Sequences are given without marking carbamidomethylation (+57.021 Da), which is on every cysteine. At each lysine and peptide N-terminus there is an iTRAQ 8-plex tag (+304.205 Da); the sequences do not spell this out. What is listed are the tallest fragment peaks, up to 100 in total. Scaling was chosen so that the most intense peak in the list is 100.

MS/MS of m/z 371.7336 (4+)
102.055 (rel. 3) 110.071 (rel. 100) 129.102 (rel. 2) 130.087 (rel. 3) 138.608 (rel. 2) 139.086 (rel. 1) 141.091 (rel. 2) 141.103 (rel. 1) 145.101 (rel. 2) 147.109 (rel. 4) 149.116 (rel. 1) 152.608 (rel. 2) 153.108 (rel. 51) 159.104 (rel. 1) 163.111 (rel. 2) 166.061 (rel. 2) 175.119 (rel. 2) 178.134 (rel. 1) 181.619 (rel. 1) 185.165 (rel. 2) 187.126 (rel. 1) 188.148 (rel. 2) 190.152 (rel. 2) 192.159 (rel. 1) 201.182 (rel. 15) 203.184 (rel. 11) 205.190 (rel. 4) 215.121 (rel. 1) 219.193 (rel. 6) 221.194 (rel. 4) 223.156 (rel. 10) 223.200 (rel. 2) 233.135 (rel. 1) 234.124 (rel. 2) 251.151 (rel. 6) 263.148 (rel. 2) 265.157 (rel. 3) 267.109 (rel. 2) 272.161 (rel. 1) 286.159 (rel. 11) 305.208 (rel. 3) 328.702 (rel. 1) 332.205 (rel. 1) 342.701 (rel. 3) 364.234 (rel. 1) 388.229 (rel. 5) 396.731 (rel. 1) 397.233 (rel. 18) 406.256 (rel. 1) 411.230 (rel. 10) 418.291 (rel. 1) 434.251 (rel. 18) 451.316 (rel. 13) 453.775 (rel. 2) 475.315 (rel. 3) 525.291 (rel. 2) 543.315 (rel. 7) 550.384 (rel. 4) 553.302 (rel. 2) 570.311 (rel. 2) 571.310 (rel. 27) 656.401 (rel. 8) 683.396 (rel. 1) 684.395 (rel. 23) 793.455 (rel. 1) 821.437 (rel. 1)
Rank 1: EHLHIVK (high, 99%)
Mods: only the fixed ones | Monoisotopic mass: 1482.9132 Da | Precursor error: -5.3 ppm | Cleavages seen: 6 of 6 | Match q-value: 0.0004 | Precursor neutral mass: 1482.905 Da | Order taken from the database: none
Interpreted peaks: immonium E (102.055) | immonium H (110.071) | internal-HL-CO (223.156) | internal-HL (251.151) | b2++ (286.159) | y5+++ (305.208) | b3++ (342.701) | internal-LHI (364.234) | a1 (406.256) | b4++ (411.230) | b1 (434.251) | y1 (451.316) | a2 (543.315) | y2 (550.384) | b2-H2O (553.302) | b2 (571.310) | a3 (656.401) | b3 (684.395)

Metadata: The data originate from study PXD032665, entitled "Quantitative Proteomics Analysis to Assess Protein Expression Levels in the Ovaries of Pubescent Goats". Species: Capra hircus. Sample details: strain: Anhui white goat; material: ovary; itraq mix: prepubertal and pubertal ovaries. The sample was digested using trypsin. Tandem mass spectra were obtained on Q Exactive HF.